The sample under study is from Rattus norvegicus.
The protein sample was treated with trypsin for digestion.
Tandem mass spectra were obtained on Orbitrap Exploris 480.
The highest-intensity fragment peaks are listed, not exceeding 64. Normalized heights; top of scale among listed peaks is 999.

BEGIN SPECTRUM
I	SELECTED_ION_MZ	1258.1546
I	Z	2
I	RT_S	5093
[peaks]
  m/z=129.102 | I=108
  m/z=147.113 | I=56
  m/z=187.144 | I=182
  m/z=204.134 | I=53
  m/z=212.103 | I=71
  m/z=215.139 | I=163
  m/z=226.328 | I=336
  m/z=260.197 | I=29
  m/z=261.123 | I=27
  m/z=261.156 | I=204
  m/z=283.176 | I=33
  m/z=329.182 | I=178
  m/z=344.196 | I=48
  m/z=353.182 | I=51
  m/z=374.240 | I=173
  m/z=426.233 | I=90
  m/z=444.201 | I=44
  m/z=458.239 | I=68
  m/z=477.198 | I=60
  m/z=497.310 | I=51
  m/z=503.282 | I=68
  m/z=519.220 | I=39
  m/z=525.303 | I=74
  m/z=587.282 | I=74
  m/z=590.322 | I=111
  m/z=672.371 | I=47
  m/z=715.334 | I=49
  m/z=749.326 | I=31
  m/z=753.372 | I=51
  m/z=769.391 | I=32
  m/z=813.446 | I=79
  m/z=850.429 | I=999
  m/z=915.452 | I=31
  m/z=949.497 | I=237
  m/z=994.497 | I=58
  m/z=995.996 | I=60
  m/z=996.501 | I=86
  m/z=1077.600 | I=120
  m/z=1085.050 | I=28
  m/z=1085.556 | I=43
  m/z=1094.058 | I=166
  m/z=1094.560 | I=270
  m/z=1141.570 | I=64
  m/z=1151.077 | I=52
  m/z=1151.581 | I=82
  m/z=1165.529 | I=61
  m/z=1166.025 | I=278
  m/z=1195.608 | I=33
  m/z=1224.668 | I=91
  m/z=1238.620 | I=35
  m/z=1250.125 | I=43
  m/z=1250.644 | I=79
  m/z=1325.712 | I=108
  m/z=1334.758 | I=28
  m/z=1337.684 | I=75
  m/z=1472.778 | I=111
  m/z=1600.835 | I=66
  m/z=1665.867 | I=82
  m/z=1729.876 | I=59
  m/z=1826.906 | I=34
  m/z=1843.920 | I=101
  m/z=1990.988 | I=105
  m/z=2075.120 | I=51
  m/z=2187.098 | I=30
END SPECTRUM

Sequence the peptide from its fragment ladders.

The precursor at m/z 1258.1546 with charge 2+ has a neutral mass of 2514.295 Da.

y ladder as read from the C-terminus, with water plus a proton (19.018) as the base:
y1 147.113: +128.095 = K
y2 204.134: +57.021 = G
y3 261.156: +57.022 = G
y4 374.240: +113.084 = L/I
y5 503.282: +129.042 = E
y7 753.372: +250.090 = perhaps S + Y (order unknown)
y8 850.429: +97.057 = P
y9 949.497: +99.068 = V
y10 1077.600: +128.103 = K
y11 1224.668: +147.068 = F
y12 1325.712: +101.044 = T
y13 1472.778: +147.066 = F
y14 1600.835: +128.057 = Q
y15 1729.876: +129.041 = E
y16 1843.920: +114.044 = N
y17 1990.988: +147.068 = F
y19 2187.098: +196.110 = perhaps P + V (order unknown)
Between the last y ion and the whole peptide (MH+): 328.20 = a stretch of undetermined residues

b fragments, read from the N-terminus, starting with one proton (1.007):
b2 215.139: +214.132 = perhaps L/I + T (order unknown)
b3 329.182: +114.043 = N
b4 426.233: +97.051 = P
b5 525.303: +99.070 = V
b6 672.371: +147.068 = F
b8 915.452: +243.081 = perhaps D + Q, or E + N, or G + W (order unknown)
b(n) 1665.867: +750.415 = a stretch of undetermined residues

Combined: [gap 214.132]NPVFNEQFTFKVP[gap 250.090]ELGGK. These steps give only the mass of each gap. Each L may be isoleucine.

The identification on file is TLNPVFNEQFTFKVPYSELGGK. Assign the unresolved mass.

The gap of 214.132 is TL, calculated 214.132.
The gap of 250.090 is YS, calculated 250.095.
Peptide mass: 2514.279 Da (calculated).

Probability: 90%
Peaks accounted for: 129.102 -> y1-H2O | 147.113 -> y1 | 187.144 -> a2 | 204.134 -> y2 | 212.103 -> internal-NP | 215.139 -> b2 | 261.123 -> internal-PY | 261.156 -> y3 | 329.182 -> b3 | 344.196 -> internal-PVF | 374.240 -> y4 | 426.233 -> b4 | 458.239 -> internal-NPVF | 477.198 -> internal-PYSE | 497.310 -> a5 | 503.282 -> y5 | 519.220 -> internal-FNEQ | 525.303 -> b5 | 587.282 -> internal-PVFNE | 672.371 -> b6 | 753.372 -> y7 | 769.391 -> b7-NH3 | 850.429 -> y8 | 915.452 -> b8 | 949.497 -> y9 | 995.996 -> y17++ | 996.501 -> y17++ iso1 | 1077.600 -> y10 | 1085.050 -> y19-H2O++ | 1085.556 -> y19-H2O++ iso1 | 1094.058 -> y19++ | 1094.560 -> y19++ iso1 | 1151.077 -> y20++ | 1151.581 -> y20++ iso1 | 1224.668 -> y11 | 1325.712 -> y12 | 1472.778 -> y13 | 1600.835 -> y14 | 1665.867 -> b14 | 1729.876 -> y15 | 1826.906 -> y16-NH3 | 1843.920 -> y16 | 1990.988 -> y17 | 2187.098 -> y19